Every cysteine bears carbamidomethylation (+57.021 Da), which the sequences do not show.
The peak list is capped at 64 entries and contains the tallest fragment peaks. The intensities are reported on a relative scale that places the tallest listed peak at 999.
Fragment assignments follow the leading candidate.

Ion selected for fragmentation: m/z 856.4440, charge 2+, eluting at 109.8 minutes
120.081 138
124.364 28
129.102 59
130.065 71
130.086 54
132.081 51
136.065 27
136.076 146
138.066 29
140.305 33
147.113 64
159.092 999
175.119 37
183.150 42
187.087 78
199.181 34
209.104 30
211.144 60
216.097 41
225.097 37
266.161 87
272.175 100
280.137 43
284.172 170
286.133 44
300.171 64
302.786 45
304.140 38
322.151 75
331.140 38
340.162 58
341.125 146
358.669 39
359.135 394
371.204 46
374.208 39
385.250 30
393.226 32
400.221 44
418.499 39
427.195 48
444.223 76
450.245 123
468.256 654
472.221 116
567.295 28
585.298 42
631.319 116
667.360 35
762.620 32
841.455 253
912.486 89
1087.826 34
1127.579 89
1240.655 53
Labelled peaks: 147.113 is y1 | 284.172 is y2 | 371.204 is y3 | 468.256 is y4 | 631.319 is y5 | 841.455 is y7 | 912.486 is y8 | 1127.579 is y10 | 1240.655 is y11 | 359.135 is b3 | 472.221 is b4 | 585.298 is b5 | 129.102 is y1-18 | 130.086 is y1-17 | 266.161 is y2-18 | 450.245 is y4-18 | 341.125 is b3-18 | 567.295 is b5-18 | 331.140 is a3 | 444.223 is a4 | 183.150 is internal PL-28 | 211.144 is internal PL | 216.097 is internal SQ | 225.097 is internal SH | 272.175 is internal WL-28 | 300.171 is internal WL | 304.140 is internal PSH-18 | 322.151 is internal PSH | 374.208 is internal PLY | 400.221 is internal LSQA | 136.076 is imm(Y) | 159.092 is imm(W)
Candidate sequences: {"GDWLLSQAPLYPSHK": 0.99}
Mods: none; Elemental formula: C80H118N20O22; Error: +0.3 ppm; Cleavages seen: 10 of 14; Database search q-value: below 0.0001; Precursor neutral mass: 1710.873 Da

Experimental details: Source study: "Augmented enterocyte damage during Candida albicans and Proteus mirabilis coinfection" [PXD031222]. Species in the dataset: Candida albicans and Proteus mirabilis HI4320. The study asks why coinfection of enterocytes with Candida albicans and Proteus mirabilis causes more host cell damage than either microbe alone. For proteomics, P. mirabilis was grown in plain cell culture medium (KBM) or in Candida-conditioned KBM (CCM) for 5 h. Bacterial pellets (proteome) and supernatants (secretome) were analysed to compare hemolysin HpmA abundance. The protein sample was treated with trypsin for digestion. Instrument | Q Exactive HF.